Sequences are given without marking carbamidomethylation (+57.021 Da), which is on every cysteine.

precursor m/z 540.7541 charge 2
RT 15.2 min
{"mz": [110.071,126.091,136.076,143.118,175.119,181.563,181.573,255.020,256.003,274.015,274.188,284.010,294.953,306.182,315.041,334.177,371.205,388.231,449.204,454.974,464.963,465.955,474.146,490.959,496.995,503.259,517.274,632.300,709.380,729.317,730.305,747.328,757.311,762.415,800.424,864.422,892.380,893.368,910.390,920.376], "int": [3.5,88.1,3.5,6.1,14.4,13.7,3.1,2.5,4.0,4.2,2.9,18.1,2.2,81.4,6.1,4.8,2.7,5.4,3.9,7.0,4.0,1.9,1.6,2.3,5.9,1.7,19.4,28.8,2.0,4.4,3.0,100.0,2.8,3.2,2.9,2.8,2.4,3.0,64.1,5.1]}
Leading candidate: K[+42.0106]YDDENVR
Match confidence: very strong
Mods: acetylation on K1 | Matched intensity: 82% | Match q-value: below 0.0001 | Measured neutral mass: 1079.494 Da | Order not fixed by the main ion series: none
Assigned peaks: {"175.12": "y1", "274.19": "y2", "388.23": "y3", "517.27": "y4", "632.30": "y5", "747.33": "y6", "910.39": "y7", "334.18": "b2", "449.20": "b3", "371.21": "y3-NH3", "729.32": "y6-H2O", "730.31": "y6-NH3", "892.38": "y7-H2O", "893.37": "y7-NH3", "143.12": "a1", "306.18": "a2", "474.15": "internal DDEN", "126.09": "immonium K(ac)-NH3", "136.08": "immonium Y"}

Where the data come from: The sample is from Saccharomyces cerevisiae. Sample conditions: material: cells; medium: medium lacking leucine and uracil. Protease: trypsin. The instrument was Orbitrap Eclipse, and the fragmentation method was HCD.